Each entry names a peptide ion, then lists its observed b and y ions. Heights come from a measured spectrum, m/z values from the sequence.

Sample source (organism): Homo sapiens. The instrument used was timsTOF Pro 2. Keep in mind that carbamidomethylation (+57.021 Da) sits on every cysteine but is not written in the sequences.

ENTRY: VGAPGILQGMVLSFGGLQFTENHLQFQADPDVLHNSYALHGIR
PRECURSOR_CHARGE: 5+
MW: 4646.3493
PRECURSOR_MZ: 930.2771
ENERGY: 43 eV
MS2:
228.134; 49.7 b3 / 495.293; 33.1 b6 / 584.305; 60.7 y10^2 / 595.367; 41.1 y5 / 608.377; 30.1 b7 / 690.381; 60.7 y12^2
736.435; 81.6 b8 / 793.457; 41.1 b9 / 796.421; 100.0 y14^2 / 829.468; 43.6 y7 / 853.934; 67.5 y15^2 / 916.500; 58.9 y8
924.497; 42.3 b10 / 1023.566; 39.3 b11 / 1027.016; 63.8 y18^2 / 1030.543; 42.3 y9 / 1136.650; 30.1 b12 / 1167.602; 31.9 y10
1223.682; 32.5 b13 / 1273.138; 38.6 y22^2

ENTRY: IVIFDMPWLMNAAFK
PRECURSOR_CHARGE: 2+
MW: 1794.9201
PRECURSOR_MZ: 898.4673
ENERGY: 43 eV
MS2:
436.255; 81.4 y4 / 550.298; 31.4 y5 / 588.339; 68.6 b5 / 681.339; 36.3 y6 / 719.380; 41.9 b6 / 794.423; 76.6 y7
980.502; 100.0 y8 / 1077.555; 46.8 y9 / 1208.595; 27.4 y10 / 1246.636; 32.3 b10 / 1323.622; 83.9 y11 / 1470.691; 16.1 y12

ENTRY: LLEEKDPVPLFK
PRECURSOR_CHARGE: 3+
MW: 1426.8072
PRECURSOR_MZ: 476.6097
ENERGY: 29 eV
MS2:
294.181; 64.4 y2 / 407.265; 100.0 y3 / 413.221; 57.3 b7^2 / 504.318; 94.9 y4 / 536.805; 51.6 y9^2 / 613.356; 50.3 b5
657.869; 63.7 y11^2 / 700.439; 48.4 y6 / 728.383; 95.6 b6 / 815.466; 28.7 y7 / 825.435; 40.8 b7 / 924.504; 66.9 b8
943.561; 40.8 y8 / 1021.556; 15.9 b9

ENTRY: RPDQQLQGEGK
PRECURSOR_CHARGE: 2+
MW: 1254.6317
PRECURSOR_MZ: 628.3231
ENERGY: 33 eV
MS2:
254.161; 100.0 b2 / 369.188; 89.6 b3 / 390.198; 93.6 y4 / 518.257; 45.6 y5 / 625.305; 37.6 b5 / 631.341; 48.0 y6
738.389; 52.8 b6 / 759.400; 7.2 y7 / 866.448; 88.0 b7 / 887.458; 73.6 y8 / 923.469; 8.0 b8 / 1052.512; 50.4 b9
1109.533; 53.6 b10

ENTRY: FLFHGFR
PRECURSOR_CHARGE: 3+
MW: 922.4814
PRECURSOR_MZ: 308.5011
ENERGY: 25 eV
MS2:
258.638; 84.1 y4^2 / 261.160; 21.6 b2 / 322.187; 31.1 y2 / 379.209; 100.0 y3 / 516.268; 61.0 y4 / 663.336; 30.8 y5

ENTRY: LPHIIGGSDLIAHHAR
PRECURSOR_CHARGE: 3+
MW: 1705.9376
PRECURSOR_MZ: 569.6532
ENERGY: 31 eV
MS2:
348.203; 33.6 b3 / 383.215; 100.0 y3 / 409.243; 58.3 y7^2 / 520.274; 31.8 y4 / 567.294; 61.0 y11^2 / 591.311; 37.2 y5
680.378; 63.2 y13^2 / 704.395; 33.2 y6 / 748.908; 39.9 y14^2 / 1003.557; 27.8 b10 / 1116.641; 13.5 b11

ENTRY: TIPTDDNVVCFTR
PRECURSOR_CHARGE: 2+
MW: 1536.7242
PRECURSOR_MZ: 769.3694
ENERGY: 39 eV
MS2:
276.167; 100.0 y2 / 423.235; 35.1 y3 / 583.266; 58.4 y4 / 643.293; 26.0 b6 / 682.334; 48.0 y5 / 781.403; 50.6 y6
895.445; 35.1 y7 / 1010.472; 41.6 y8 / 1125.499; 57.8 y9 / 1226.547; 35.7 y10 / 1323.600; 65.6 y11 / 1363.620; 20.1 b12

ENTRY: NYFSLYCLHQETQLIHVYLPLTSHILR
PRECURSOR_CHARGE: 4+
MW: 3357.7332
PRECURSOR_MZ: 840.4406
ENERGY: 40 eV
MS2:
278.114; 79.5 b2 / 425.182; 67.1 b3 / 468.785; 81.0 y8^2 / 512.214; 43.8 b4 / 538.346; 68.6 y4 / 625.378; 52.5 y5
656.393; 89.1 y11^2 / 663.800; 100.0 b10^2 / 724.922; 58.4 y12^2 / 788.361; 39.4 b6 / 839.510; 56.2 y7 / 936.562; 32.1 y8
952.559; 54.7 y16^2 / 955.959; 87.6 b15^2 / 1049.647; 27.7 y9 / 1074.023; 95.6 b17^2 / 1081.110; 17.5 y18^2 / 1149.640; 46.0 y19^2
1206.182; 60.6 y20^2 / 1212.096; 64.9 b19^2 / 1212.710; 40.9 y10 / 1311.778; 27.0 y11 / 1326.594; 40.1 b10

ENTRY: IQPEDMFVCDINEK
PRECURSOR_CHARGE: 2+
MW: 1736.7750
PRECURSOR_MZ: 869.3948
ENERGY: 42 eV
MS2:
242.150; 100.0 b2 / 390.198; 35.6 y3 / 778.340; 62.7 y6 / 861.381; 61.9 b7 / 1024.477; 33.1 y8 / 1155.517; 52.5 y9
1399.587; 55.1 y11

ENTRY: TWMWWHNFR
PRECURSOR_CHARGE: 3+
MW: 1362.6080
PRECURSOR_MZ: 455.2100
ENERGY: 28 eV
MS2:
288.134; 16.8 b2 / 322.187; 6.9 y2 / 380.188; 11.8 y5^2 / 436.230; 5.0 y3 / 464.700; 13.3 b6^2 / 473.228; 15.4 y6^2
538.748; 22.6 y7^2 / 573.289; 12.3 y4 / 631.787; 7.7 y8^2 / 759.369; 100.0 y5 / 928.392; 2.6 b6 / 945.448; 12.1 y6
1076.488; 13.3 y7